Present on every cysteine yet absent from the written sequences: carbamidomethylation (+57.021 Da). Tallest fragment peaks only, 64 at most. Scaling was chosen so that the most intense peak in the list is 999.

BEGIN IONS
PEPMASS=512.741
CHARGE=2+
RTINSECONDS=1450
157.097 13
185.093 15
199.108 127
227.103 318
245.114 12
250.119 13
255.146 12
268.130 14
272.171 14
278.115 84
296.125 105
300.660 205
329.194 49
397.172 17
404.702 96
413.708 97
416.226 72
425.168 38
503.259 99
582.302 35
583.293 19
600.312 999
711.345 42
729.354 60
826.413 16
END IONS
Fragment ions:
272.171 y2
329.194 y3
416.226 y4
503.259 y5
600.312 y6
300.660 y6^2
729.354 y7
826.413 y8
413.708 y8^2
296.125 b3
425.168 b4
255.146 y2-NH3
582.302 y6-H2O
711.345 y7-H2O
404.702 y8-H2O^2
278.115 b3-H2O
268.130 a3
397.172 a4
157.097 int SP-CO
185.093 int SP
199.108 int PE-CO
227.103 int PE
Shortlist:
- [-17.0265]-QSPEPSSGPR | 99%
Mods: cyclisation to pyroglutamate on the N-terminus
Elemental formula: C42H65N13O17
Calculated monoisotopic mass: 1023.4621 Da
Share of listed intensity explained: 98%
Bonds covered: 7 of 9
Organism: Homo sapiens
Neutral mass: 1023.467 Da

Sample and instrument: Organism: Homo sapiens. Acquired with HCD fragmentation.